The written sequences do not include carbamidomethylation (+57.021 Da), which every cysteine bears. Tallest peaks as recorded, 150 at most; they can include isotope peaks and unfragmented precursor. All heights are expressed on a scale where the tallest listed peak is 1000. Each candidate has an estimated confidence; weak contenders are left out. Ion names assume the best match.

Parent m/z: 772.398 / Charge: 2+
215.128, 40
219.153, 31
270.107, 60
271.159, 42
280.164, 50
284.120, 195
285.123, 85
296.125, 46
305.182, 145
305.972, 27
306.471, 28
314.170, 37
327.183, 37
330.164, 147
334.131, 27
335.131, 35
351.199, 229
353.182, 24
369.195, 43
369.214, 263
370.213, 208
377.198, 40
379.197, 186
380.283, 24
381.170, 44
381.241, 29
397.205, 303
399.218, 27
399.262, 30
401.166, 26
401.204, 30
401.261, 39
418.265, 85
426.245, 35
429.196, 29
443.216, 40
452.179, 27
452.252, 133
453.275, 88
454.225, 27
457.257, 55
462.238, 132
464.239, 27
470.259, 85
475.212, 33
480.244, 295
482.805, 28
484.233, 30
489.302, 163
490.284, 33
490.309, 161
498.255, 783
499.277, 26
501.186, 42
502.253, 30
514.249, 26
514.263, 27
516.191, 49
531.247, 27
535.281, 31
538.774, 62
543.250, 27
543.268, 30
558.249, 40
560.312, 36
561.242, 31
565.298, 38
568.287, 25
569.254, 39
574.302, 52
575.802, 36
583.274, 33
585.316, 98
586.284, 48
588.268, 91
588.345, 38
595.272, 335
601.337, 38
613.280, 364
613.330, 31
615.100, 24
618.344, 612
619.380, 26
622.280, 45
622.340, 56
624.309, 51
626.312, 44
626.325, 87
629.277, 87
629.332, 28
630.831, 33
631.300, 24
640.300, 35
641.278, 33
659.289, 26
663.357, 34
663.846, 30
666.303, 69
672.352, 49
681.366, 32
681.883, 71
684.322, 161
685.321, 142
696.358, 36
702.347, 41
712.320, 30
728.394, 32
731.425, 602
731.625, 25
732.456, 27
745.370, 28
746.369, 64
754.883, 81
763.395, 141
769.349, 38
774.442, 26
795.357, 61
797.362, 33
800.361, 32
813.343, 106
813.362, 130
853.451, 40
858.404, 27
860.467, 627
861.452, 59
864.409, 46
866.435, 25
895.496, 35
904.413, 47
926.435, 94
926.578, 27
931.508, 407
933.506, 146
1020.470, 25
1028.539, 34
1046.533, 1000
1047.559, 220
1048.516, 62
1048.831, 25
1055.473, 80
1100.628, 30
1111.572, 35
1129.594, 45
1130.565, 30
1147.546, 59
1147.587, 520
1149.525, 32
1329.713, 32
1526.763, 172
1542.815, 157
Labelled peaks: 305.182 -> y3, 418.265 -> y4, 489.302 -> y5, 618.344 -> y6, 731.425 -> y7, 860.467 -> y8, 931.508 -> y9, 1046.533 -> y10, 1147.587 -> y11, 574.302 -> y11^2+, 630.831 -> y12^2+, 681.366 -> y13^2+, 284.120 -> b3, 397.205 -> b4, 498.255 -> b5, 613.280 -> b6, 684.322 -> b7, 813.362 -> b8, 926.435 -> b9, 1055.473 -> b10, 457.257 -> y9-H2O^2+, 1028.539 -> y10-H2O, 1129.594 -> y11-H2O, 1130.565 -> y11-NH3, 565.298 -> y11-H2O^2+, 672.352 -> y13-H2O^2+, 379.197 -> b4-H2O, 480.244 -> b5-H2O, 595.272 -> b6-H2O, 666.303 -> b7-H2O, 795.357 -> b8-H2O, 369.214 -> a4, 470.259 -> a5, 763.395 -> precursor-H2O^2+, 314.170 -> int AEI, 330.164 -> int LTD, 401.204 -> int LTDA, 429.196 -> int DAEI, 443.216 -> int AEIE, 285.123 -> b3 isotope, 685.321 -> b7 isotope
Matches:
  (pyro)-EATLTDAEIEALSAK [moderate, 70%]
  something else [very weak, 30%]

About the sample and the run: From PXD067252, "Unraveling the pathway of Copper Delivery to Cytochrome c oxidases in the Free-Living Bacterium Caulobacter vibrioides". The sample is from Caulobacter vibrioides NA1000. Experimental condition: strain: NA1000; material: whole cells. The proteins were cleaved with trypsin. Instrument for these spectra: timsTOF Pro.